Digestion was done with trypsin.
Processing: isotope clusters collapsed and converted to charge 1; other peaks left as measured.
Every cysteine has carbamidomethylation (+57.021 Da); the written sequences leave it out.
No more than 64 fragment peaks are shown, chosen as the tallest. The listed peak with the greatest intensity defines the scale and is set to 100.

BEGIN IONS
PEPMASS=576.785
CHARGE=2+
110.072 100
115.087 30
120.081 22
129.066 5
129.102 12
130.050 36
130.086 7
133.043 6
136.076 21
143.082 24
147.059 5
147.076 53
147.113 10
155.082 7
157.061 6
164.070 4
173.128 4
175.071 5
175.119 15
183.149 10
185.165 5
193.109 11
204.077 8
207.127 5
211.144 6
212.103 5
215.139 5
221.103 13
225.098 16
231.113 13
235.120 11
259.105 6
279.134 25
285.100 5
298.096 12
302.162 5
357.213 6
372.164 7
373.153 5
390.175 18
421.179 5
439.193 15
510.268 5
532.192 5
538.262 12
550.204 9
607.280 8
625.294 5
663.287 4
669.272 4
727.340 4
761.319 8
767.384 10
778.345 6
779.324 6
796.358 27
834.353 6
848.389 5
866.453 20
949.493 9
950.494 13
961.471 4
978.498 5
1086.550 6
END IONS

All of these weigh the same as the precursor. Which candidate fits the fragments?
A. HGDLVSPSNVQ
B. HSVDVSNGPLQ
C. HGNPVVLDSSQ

B = HSVDVSNGPLQ. Matched b and y ions per candidate: 1 for A, 7 for B and 1 for C.

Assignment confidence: very strong
Explained peaks: 110.072 -> Imm-H, 147.076 -> y1, 130.050 -> y1-NH3, 796.358 -> b8, 225.098 -> b2, 439.193 -> b4, 538.262 -> b5, 183.149 -> internal PL-CO, 607.280 -> b6-H2O, 155.082 -> internal GP, 778.345 -> b8-H2O, 259.105 -> internal SNG, 357.213 -> y3, 211.144 -> internal PL, 129.066 -> y1-H2O, 421.179 -> b4-H2O, 625.294 -> b6, 510.268 -> a5